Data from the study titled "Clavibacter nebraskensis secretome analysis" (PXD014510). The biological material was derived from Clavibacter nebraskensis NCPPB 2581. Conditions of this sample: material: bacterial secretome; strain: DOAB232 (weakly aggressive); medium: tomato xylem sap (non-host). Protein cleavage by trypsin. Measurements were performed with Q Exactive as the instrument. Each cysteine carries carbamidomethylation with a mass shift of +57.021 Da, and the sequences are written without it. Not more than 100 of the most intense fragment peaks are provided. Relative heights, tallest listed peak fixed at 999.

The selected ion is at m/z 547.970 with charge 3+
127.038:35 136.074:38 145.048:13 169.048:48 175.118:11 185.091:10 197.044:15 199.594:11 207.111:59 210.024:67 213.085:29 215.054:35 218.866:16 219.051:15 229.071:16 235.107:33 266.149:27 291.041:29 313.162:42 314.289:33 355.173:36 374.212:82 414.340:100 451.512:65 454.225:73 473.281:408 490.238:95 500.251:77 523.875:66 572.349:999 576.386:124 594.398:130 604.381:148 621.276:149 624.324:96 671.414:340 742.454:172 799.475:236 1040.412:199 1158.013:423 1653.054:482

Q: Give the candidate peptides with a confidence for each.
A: {"YAPSVPDLGAVVVQAR": "99%"}

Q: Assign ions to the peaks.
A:
175.12 → y1
374.21 → y3
473.28 → y4
572.35 → y5
671.41 → y6
742.45 → y7
799.48 → y8
235.11 → b2
500.25 → b5-H2O
207.11 → a2
185.09 → int. PS
213.09 → int. PD
454.23 → int. PDLGA
136.07 → imm. Y

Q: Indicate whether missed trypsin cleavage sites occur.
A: None were missed.

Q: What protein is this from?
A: Cell surface protein (wcoA, A0AAI8ZGW9), residues 531 to 546.

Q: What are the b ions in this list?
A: b2.

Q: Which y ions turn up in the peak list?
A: y1, y3, y4, y5, y6, y7 and y8.